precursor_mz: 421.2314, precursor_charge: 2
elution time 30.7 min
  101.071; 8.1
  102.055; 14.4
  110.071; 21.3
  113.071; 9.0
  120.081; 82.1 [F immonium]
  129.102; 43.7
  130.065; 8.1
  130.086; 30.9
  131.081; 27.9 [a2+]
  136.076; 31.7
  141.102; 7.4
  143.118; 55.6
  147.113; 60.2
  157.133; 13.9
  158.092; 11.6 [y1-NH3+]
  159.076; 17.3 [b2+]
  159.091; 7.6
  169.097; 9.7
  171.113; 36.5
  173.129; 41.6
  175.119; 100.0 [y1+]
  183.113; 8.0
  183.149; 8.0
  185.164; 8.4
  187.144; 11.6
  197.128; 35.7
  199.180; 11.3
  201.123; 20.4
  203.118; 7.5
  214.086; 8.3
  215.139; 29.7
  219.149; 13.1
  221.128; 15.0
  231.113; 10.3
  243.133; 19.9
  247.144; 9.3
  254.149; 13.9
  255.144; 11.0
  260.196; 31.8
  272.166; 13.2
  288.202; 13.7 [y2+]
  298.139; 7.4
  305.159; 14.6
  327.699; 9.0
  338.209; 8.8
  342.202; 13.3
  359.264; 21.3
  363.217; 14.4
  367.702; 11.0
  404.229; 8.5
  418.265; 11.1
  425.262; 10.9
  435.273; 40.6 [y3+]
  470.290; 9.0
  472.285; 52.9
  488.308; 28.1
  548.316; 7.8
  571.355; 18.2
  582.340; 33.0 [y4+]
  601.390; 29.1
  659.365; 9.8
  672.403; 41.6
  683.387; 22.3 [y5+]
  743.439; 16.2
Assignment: ASTFFLR
ID confidence: near certain, 98%
Precursor mass error: -1.4 ppm | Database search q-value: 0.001 | Measured neutral mass: 840.448 Da

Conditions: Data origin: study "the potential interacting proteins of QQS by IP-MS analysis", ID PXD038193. organism=Arabidopsis thaliana. Conditions of this sample: material: anthers; time: flower stage 12-15; genotype: wild type; extract: anti-FLAG immunoprecipitation. The digest was prepared with trypsin. Acquisition details: instrument LTQ, fragmentation HCD.